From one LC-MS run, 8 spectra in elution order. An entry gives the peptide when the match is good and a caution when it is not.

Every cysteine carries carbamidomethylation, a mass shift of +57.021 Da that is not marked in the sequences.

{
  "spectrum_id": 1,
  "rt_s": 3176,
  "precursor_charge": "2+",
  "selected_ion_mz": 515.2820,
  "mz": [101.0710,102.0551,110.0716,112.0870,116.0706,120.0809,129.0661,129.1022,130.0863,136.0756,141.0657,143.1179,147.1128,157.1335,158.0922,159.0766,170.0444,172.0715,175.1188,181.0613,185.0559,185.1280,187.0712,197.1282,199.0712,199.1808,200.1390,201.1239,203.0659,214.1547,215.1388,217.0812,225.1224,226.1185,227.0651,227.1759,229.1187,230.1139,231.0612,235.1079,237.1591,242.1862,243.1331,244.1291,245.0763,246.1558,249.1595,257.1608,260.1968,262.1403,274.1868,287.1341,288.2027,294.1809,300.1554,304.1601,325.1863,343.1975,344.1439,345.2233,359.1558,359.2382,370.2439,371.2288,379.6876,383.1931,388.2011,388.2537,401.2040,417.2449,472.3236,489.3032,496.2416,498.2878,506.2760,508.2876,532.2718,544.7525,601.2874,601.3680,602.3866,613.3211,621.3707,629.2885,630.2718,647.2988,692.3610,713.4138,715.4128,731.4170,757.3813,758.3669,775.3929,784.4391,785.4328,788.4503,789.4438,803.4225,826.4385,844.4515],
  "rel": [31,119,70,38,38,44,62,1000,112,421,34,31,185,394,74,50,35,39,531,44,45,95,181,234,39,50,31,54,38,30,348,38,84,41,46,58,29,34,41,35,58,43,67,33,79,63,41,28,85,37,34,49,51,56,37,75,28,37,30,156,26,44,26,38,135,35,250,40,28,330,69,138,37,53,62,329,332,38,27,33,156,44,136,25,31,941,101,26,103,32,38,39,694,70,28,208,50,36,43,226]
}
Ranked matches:
* [Formyl]-LIKDDIER [90%]
Molecular formula: C44H76N12O16
Cleavages seen: 6 of 7
Fragment ions: immonium E 102.0551 | immonium R-NH3 112.0870 | y1-NH3 158.0922 | y1 175.1188 | a2 227.1759 | b2-H2O 237.1591 | y2-NH3 287.1341 | y2 304.1601 | internal DDI 344.1439 | internal KDD 359.1558 | y6-NH3++ 379.6876 | y6++ 388.2011 | y3 417.2449 | b4 498.2878 | parent-H2O++ 506.2760 | y4 532.2718 | b5 613.3211 | y5-H2O 629.2885 | y5-NH3 630.2718 | y5 647.2988 | y6-H2O 757.3813 | y6-NH3 758.3669 | y6 775.3929

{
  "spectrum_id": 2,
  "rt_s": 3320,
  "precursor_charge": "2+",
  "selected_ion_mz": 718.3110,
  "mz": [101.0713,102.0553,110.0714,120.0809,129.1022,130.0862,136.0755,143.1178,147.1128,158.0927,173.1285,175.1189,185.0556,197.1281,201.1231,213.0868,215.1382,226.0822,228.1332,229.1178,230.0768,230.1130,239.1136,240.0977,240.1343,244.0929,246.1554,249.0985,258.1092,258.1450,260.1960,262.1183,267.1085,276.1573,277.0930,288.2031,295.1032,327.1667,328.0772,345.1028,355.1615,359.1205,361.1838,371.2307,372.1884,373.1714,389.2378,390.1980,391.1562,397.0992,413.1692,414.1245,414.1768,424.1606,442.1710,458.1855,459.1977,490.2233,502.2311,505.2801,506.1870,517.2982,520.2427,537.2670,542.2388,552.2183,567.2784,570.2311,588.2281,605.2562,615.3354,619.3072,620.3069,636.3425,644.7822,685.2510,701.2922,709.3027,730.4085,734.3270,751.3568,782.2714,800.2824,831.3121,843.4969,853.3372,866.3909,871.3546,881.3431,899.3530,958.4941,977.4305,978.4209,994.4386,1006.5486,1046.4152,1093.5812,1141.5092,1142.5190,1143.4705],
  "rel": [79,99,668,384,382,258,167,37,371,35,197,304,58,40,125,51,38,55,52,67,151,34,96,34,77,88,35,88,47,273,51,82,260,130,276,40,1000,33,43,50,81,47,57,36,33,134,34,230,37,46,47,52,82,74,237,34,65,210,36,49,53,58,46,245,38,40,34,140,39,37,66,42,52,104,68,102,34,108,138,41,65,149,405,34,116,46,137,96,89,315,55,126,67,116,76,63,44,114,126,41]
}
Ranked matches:
* [Formyl]-EHFQDDVFNEK [90%]
Molecular formula: C63H86N16O23
Cleavages seen: 9 of 10
Fragment ions: immonium Q 101.0713 | immonium E 102.0553 | immonium H 110.0714 | immonium F 120.0809 | y1-H2O 129.1022 | y1-NH3 130.0862 | y1 147.1128 | internal QD 244.0929 | y2-H2O 258.1450 | internal FN 262.1183 | a2 267.1085 | y2 276.1573 | b2-H2O 277.0930 | b2 295.1032 | internal QDD 359.1205 | internal VFN 361.1838 | y3-H2O 372.1884 | y3-NH3 373.1714 | y3 390.1980 | a3 414.1768 | b3-H2O 424.1606 | b3 442.1710 | internal QDDV 458.1855 | internal FQDD 506.1870 | y4-NH3 520.2427 | y4 537.2670 | a4 542.2388 | b4-H2O 552.2183 | b4 570.2311 | y5-NH3 619.3072 | y5 636.3425 | b5 685.2510 | parent-H2O++ 709.3027 | y6-NH3 734.3270 | y6 751.3568 | b6-H2O 782.2714 | b6 800.2824 | y7 866.3909 | a7 871.3546 | b7-H2O 881.3431 | b7 899.3530 | y8-NH3 977.4305 | y8 994.4386 | b8 1046.4152 | y9 1141.5092 | y9 M+1 1142.5190

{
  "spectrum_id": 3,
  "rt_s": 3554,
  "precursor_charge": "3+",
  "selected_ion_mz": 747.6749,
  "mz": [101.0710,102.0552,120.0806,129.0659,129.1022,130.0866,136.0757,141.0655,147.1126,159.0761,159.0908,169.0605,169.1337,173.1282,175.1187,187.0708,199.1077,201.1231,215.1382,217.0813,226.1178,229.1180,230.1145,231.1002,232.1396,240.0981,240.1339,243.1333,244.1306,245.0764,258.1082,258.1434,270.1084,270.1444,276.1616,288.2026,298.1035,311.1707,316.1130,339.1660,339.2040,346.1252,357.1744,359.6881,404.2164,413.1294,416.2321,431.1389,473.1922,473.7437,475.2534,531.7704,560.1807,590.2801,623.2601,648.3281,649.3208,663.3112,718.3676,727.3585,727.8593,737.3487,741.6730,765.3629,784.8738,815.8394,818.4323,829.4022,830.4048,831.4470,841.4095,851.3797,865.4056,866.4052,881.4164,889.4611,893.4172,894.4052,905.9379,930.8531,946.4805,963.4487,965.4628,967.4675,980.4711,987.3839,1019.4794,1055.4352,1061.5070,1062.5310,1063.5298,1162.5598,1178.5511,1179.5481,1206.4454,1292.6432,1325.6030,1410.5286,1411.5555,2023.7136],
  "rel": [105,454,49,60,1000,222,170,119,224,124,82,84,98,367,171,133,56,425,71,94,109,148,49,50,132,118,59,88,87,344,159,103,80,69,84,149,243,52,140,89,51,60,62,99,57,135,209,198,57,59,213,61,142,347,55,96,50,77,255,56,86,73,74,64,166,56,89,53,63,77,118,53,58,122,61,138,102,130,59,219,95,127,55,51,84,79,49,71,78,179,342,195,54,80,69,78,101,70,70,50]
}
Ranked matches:
* [Formyl]-GTEDELDKYSEDLKDAQEK [85%]
* something unlisted [15%]
Molecular formula: C93H145N23O41
Cleavages seen: 15 of 18
Fragment ions: immonium Q 101.0710 | immonium E 102.0552 | y1-H2O 129.1022 | y1-NH3 130.0866 | immonium Y 136.0757 | y1 147.1126 | a2 159.0761 | b2-H2O 169.0605 | b2 187.0708 | y2-H2O 258.1434 | b3-H2O 298.1035 | b3 316.1130 | internal TED 346.1252 | y6++ 359.6881 | y3 404.2164 | b4-H2O 413.1294 | y7++ 416.2321 | b4 431.1389 | y8++ 473.7437 | y4 475.2534 | b5 560.1807 | y5 590.2801 | y11++ 663.3112 | y6 718.3676 | y12++ 727.3585 | y12++ M+1 727.8593 | parent-H2O+++ 741.6730 | y13++ 784.8738 | y7 831.4470 | y14++ 841.4095 | y15++ 905.9379 | y8 946.4805 | y16++ 963.4487 | y10 1162.5598 | y11 1325.6030 | b12 1410.5286

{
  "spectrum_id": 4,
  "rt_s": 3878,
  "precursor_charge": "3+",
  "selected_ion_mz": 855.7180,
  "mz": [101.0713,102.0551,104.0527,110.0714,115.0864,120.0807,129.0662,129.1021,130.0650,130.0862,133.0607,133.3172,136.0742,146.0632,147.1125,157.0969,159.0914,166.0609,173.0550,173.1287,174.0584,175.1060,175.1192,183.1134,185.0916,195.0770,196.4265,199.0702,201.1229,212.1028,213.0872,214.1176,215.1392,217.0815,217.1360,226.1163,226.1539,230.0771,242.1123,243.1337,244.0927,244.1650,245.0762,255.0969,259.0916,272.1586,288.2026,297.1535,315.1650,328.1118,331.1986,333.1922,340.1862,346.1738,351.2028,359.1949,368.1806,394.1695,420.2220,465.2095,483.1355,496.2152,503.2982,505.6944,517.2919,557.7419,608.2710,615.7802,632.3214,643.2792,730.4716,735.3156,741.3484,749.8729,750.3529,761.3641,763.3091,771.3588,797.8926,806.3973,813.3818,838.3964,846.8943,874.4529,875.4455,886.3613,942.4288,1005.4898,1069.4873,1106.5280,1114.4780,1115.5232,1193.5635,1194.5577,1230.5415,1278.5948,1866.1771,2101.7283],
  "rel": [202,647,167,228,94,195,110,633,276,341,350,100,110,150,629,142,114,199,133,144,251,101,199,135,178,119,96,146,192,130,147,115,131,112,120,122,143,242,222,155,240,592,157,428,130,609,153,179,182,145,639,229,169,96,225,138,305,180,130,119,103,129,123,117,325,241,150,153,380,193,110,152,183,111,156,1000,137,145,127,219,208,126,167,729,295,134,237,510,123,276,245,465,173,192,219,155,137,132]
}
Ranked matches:
* [Formyl]-SKDHFGLEGDEESTMLEDSVSPK [80%]
* something unlisted [20%]
Fragment ions: immonium E 102.0551 | immonium M 104.0527 | immonium H 110.0714 | immonium F 120.0807 | y1-H2O 129.1021 | y1-NH3 130.0862 | y1 147.1125 | y3-H2O++ 157.0969 | b2-H2O 226.1163 | y2-H2O 226.1539 | y2 244.1650 | y3 331.1986 | b4 496.2152 | y5 517.2919 | b10++ 557.7419 | y6 632.3214 | b5 643.2792 | y7 761.3641 | b7 813.3818 | y8 874.4529 | b8 942.4288 | y9 1005.4898 | y10 1106.5280 | b10 1114.4780 | y11 1193.5635 | y11 M+1 1194.5577

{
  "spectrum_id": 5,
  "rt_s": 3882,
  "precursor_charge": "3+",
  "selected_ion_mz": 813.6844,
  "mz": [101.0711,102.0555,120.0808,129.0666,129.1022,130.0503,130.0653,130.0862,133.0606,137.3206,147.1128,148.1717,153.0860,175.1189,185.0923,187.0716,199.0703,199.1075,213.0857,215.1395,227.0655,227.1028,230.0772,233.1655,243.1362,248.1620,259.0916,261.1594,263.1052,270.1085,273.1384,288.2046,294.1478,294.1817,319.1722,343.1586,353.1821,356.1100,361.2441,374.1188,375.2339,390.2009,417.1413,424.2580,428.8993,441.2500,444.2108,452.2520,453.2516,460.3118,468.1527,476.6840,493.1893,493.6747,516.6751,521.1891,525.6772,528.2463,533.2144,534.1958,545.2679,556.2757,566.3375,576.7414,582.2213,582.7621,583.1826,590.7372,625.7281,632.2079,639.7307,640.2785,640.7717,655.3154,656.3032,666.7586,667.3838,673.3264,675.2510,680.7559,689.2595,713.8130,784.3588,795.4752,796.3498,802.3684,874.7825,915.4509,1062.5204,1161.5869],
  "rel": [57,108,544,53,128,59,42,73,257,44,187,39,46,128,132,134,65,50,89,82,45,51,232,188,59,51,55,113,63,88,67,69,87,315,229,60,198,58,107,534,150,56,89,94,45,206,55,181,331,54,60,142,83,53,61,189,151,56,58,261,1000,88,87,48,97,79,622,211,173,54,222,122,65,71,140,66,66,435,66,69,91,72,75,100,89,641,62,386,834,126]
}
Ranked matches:
* DPGM[Oxidation]S[Phospho]QSHNDLVFLEQPEGSR [50%]
* DPGM[Oxidation]SQS[Phospho]HNDLVFLEQPEGSR [45%]
Positional isomers that this scan does not fully resolve.
Fragment ions (top candidate): immonium Q 101.0711 | immonium E 102.0555 | immonium F 120.0808 | y1 175.1189 | a2 185.0923 | internal EG 187.0716 | internal PE-CO 199.1075 | b2 213.0857 | internal LE-CO 215.1395 | internal PE 227.1028 | internal ND 230.0772 | internal FL-CO 233.1655 | internal LE 243.1362 | internal FL 261.1594 | b3 270.1085 | y5++ 273.1384 | y3 319.1722 | internal NDL 343.1586 | internal FLE 390.2009 | b4 417.1413 | b9-H3PO4++ 476.6840 | y5-NH3 528.2463 | b10-H3PO4++ 534.1958 | y5 545.2679 | b10++ 583.1826 | b11-H3PO4++ 590.7372 | b11++ 639.7307 | y6-H2O 655.3154 | y6-NH3 656.3032 | y6 673.3264 | b12++ 689.2595 | b13-H3PO4++ 713.8130 | y7-H2O 784.3588 | y7 802.3684 | y8 915.4509 | y9 1062.5204 | y10 1161.5869

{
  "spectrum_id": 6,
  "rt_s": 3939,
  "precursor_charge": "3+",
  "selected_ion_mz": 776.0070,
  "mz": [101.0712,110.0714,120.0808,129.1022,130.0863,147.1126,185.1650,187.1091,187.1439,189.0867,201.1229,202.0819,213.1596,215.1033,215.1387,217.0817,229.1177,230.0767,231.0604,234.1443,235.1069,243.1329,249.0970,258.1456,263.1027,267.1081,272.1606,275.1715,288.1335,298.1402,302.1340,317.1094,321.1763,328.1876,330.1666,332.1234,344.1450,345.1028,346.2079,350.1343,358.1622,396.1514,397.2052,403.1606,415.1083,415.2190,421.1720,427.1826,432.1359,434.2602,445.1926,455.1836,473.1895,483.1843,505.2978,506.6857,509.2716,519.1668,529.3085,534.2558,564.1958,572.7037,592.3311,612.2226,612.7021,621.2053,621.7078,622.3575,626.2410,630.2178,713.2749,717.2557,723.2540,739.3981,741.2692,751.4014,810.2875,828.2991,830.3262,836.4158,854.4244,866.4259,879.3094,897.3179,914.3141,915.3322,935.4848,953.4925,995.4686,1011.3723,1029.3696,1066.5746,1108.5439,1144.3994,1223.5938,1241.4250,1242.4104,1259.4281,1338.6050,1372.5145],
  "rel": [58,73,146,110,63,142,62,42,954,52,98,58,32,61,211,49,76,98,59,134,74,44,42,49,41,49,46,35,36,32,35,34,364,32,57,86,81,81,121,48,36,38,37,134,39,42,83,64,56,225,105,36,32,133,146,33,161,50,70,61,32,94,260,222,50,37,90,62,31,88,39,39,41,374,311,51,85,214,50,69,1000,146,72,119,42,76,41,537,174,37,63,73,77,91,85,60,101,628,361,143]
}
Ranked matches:
* DTEHEESSNDDLVDFSALSSK via the M+1 peak [99%]
Molecular formula: C95H145N25O43
Cleavages seen: 18 of 20
Fragment ions: immonium H 110.0714 | immonium F 120.0808 | y1-H2O 129.1022 | y1-NH3 130.0863 | y1 147.1126 | internal LV-CO 185.1650 | internal VD-CO 187.1091 | a2 189.0867 | internal LS 201.1229 | internal SN 202.0819 | internal LV 213.1596 | internal VD 215.1033 | b2 217.0817 | internal DL 229.1177 | internal ND 230.0767 | internal DD 231.0604 | y2 234.1443 | internal FS 235.1069 | internal EH-H2O 249.0970 | internal DF 263.1027 | internal EH 267.1081 | internal SAL 272.1606 | internal SND 317.1094 | y3 321.1763 | internal DLV 328.1876 | internal DFS-H2O 332.1234 | internal DDL 344.1450 | internal NDD 345.1028 | internal DFS 350.1343 | internal EHE 396.1514 | internal DFSA 421.1720 | internal SNDD 432.1359 | y4 434.2602 | b4 483.1843 | y5 505.2978 | b10-NH3++ 564.1958 | b10++ 572.7037 | y6 592.3311 | b5 612.2226 | b11-NH3++ 621.7078 | b11++ 630.2178 | a6 713.2749 | b6-H2O 723.2540 | y7 739.3981 | b6 741.2692 | b7-H2O 810.2875 | b7 828.2991 | y8-H2O 836.4158 | y8 854.4244 | b8-H2O 897.3179 | b8 915.3322 | y9-H2O 935.4848 | y9 953.4925 | b9-H2O 1011.3723 | b9 1029.3696 | y10 1066.5746 | b10 1144.3994 | b11-H2O 1241.4250 | b11-NH3 1242.4104 | b11 1259.4281 | b12 1372.5145

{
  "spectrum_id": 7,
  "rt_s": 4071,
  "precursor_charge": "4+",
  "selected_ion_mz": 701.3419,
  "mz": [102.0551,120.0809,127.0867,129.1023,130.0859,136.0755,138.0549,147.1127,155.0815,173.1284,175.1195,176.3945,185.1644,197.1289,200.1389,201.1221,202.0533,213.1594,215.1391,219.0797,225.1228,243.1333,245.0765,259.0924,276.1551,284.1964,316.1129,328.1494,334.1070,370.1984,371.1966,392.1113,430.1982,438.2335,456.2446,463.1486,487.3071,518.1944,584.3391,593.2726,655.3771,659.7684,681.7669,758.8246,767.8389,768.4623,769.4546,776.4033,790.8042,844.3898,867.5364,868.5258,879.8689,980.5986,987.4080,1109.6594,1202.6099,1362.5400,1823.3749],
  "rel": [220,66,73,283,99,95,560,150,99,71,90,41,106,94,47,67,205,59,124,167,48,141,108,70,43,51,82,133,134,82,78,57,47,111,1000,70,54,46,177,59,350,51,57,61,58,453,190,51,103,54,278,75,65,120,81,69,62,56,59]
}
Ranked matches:
* AM[Oxidation]DEMN[Deamidated]GKEIEGEEIEIVLAKPPDK [90%]
Molecular formula: C119H196N28O45S2
Cleavages seen: 11 of 24
Fragment ions: immonium E 102.0551 | y1-H2O 129.1023 | y1-NH3 130.0859 | y1 147.1127 | b2-CH4SO 155.0815 | internal IV-CO 185.1644 | internal AK 200.1389 | internal IV 213.1594 | internal EI-CO 215.1391 | b2 219.0797 | internal EI-H2O 225.1228 | internal EI 243.1333 | internal DE 245.0765 | internal EE 259.0924 | internal VLA 284.1964 | internal EGE 316.1129 | b3 334.1070 | internal M[Oxidation]DE 392.1113 | y4-H2O 438.2335 | y4 456.2446 | b4 463.1486 | y5 584.3391 | y6 655.3771 | y7 768.4623 | b14++ 790.8042 | y8 867.5364 | y10 1109.6594

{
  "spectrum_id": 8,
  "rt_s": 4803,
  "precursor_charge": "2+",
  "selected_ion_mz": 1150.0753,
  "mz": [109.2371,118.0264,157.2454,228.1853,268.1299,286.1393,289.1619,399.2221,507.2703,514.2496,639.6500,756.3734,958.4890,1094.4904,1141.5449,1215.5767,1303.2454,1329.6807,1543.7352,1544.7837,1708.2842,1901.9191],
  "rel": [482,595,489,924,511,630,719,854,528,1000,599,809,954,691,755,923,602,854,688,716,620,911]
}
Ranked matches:
* [Formyl]-EKIDLENTLEQEQEALVNR [40%]
* something unlisted [60%]
Fragment ions: b2-H2O 268.1299 | b2 286.1393 | y2 289.1619 | b3 399.2221 | b4 514.2496 | b6 756.3734 | y8 958.4890 | parent-NH3++ 1141.5449 | y10 1215.5767

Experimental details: The sample was prepared from Homo sapiens. Conditions of this sample: strain: VCaP; material: prostate cancer cell line. Protease used: trypsin. Instrument used: Q Exactive Plus. Fragmentation used: HCD.